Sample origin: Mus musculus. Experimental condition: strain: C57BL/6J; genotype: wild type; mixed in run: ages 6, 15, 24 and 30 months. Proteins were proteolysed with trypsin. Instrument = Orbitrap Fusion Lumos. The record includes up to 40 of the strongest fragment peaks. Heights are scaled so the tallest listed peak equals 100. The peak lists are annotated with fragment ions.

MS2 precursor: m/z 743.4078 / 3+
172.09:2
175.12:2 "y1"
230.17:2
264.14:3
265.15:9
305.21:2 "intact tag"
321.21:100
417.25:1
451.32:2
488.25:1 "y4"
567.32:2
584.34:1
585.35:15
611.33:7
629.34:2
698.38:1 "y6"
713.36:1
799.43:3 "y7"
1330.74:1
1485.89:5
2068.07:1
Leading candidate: (tmtpro)-YDAIDK(tmtpro)DTPIPTDR (90%)
Elemental formula: C86[13C]14H160N20[15N]4O32
Calculated monoisotopic mass: 2227.1982 Da
Precursor mass error: +1.5 ppm
Share of listed intensity explained: 6%
Backbone bonds with an ion: 4 of 13